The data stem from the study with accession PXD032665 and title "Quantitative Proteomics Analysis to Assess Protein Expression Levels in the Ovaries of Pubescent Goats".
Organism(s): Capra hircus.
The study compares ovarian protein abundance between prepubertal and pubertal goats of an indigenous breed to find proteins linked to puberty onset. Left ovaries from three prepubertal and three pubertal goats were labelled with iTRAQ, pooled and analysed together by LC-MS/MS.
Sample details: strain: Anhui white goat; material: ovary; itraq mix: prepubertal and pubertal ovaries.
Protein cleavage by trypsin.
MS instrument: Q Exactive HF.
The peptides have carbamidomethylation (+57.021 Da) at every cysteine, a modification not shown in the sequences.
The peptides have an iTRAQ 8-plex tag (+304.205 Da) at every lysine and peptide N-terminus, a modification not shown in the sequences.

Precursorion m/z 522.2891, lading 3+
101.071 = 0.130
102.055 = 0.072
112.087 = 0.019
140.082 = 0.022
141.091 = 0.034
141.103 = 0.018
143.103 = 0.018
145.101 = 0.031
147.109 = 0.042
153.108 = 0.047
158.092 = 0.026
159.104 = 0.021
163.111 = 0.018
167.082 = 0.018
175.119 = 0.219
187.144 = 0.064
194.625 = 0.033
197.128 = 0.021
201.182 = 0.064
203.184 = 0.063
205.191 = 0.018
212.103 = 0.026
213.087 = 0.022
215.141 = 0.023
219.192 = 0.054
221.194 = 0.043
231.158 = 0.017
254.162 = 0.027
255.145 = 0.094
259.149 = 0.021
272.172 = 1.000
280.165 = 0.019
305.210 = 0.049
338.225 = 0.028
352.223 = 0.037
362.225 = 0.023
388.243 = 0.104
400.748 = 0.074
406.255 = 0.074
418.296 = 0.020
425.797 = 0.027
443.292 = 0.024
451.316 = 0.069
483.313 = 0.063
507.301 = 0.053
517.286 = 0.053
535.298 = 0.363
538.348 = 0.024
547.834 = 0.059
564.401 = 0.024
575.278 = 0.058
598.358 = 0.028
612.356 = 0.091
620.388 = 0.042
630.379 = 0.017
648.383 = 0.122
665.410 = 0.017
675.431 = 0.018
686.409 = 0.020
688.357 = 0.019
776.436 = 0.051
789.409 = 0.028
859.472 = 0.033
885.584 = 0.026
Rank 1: TELQTITSDPR
Chance of being right: 99%
Theoretical neutral mass: 1563.8411 Da | Mass error: +2.8 ppm | Share of listed intensity explained: 62% | Cleavages seen: 8 of 10 | Observed mass: 1563.845 Da
Explained peaks:
ion	m/z
y2	272.172
b2	535.298
y1	175.119
immonium Q	101.071
b3	648.383
y2-NH3	255.145
b1	406.255
immonium E	102.055
y5	575.278
b2-H2O	517.286
a2	507.301
b4	776.436
tag ion	305.210
a3	620.388
b5-H2O	859.472
y7	789.409
y1-NH3	158.092
int. DP	213.087
immonium R-NH3	112.087
y6	688.357
b3-H2O	630.379